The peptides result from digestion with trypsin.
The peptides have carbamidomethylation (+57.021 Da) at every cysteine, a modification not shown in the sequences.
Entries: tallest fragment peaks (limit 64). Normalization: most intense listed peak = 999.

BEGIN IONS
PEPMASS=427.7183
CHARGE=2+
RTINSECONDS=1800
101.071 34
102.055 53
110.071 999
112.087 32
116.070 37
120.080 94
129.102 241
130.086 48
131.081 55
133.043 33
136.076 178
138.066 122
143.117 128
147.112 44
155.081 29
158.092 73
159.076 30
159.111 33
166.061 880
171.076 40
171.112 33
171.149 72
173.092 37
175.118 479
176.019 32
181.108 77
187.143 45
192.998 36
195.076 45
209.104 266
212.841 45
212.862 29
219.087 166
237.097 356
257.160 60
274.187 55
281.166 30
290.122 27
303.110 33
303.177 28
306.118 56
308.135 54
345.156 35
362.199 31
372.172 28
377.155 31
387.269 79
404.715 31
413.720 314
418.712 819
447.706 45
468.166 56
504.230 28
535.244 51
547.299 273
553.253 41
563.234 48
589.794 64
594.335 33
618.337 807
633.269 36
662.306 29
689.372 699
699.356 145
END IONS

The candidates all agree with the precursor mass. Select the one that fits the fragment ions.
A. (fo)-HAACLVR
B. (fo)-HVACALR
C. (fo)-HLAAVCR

Candidate A.

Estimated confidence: 90%
Labelled peaks: 110.071: H immonium, 112.087: R-NH3 immonium, 133.043: C(cam) immonium, 138.066: a1, 158.092: y1-NH3, 166.061: b1, 175.118: y1, 209.104: a2, 219.087: b2-H2O, 237.097: b2, 257.160: y2-NH3, 274.187: y2, 290.122: b3-H2O, 303.110: internal AAC, 308.135: b3, 345.156: internal ACL, 387.269: y3, 418.712: prec-H2O 2+, 468.166: b4, 547.299: y4, 563.234: b5-H2O, 618.337: y5, 662.306: b6-H2O, 689.372: y6